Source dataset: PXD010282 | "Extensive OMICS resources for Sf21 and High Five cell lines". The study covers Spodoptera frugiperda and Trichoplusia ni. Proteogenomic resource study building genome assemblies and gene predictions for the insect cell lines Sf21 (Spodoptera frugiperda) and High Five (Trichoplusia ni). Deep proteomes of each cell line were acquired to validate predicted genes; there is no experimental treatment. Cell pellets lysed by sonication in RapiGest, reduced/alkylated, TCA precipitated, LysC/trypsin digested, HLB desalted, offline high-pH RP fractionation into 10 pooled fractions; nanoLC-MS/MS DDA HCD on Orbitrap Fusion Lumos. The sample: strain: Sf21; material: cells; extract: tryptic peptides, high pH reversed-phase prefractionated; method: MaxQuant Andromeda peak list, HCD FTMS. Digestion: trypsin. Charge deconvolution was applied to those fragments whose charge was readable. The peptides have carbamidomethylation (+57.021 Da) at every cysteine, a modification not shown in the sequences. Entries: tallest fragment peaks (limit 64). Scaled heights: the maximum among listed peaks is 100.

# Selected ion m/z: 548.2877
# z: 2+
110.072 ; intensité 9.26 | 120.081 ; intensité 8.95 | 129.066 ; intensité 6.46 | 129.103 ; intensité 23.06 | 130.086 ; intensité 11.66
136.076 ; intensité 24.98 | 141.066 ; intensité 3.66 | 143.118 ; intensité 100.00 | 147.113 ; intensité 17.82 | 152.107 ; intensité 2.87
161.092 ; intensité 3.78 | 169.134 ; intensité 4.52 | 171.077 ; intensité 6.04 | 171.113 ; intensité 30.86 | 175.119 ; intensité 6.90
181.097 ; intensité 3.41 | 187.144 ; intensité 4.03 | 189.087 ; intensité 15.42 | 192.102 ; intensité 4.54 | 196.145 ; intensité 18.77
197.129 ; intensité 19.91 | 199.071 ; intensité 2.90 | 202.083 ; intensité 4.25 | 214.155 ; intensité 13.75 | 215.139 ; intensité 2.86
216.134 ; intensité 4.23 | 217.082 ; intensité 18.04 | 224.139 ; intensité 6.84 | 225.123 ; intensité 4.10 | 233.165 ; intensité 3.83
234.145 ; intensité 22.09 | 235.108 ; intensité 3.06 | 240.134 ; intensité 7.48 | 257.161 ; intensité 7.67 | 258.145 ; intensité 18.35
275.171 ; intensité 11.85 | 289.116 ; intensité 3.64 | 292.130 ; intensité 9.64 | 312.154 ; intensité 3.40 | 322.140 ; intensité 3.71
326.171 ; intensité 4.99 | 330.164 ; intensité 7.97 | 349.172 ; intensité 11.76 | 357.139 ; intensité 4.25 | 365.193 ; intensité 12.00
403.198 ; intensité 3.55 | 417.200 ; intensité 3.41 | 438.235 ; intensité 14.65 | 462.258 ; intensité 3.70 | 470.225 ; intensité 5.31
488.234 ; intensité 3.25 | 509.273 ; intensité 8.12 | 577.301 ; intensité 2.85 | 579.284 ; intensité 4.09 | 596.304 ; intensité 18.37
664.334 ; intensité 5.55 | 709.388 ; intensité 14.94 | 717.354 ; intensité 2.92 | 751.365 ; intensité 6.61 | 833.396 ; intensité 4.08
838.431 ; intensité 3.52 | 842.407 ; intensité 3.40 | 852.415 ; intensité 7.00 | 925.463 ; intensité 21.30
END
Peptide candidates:
- AVSELSAYQK: 0.99
Error: +0.1 ppm
Explained intensity: 61%
Measured neutral mass: 1094.561 Da
Order not shown by the fragments: A1-V2
Explained peaks: y1-H2O = 129.103; y1-NH3 = 130.086; imm(Y) = 136.076; a2 = 143.118; y1 = 147.113; b2 = 171.113; internal-SE-CO = 189.087; internal-SE-H2O = 199.071; internal-SE = 217.082; internal-AY = 235.108; b3-H2O = 240.134; y2-H2O = 257.161; b3 = 258.145; y2 = 275.171; internal-YQ = 292.130; internal-SEL-H2O = 312.154; internal-SAY = 322.140; internal-SEL = 330.164; internal-SELS = 417.200; y3 = 438.235; y4 = 509.273; y5 = 596.304; y6 = 709.388; y7 = 838.431; y8 = 925.463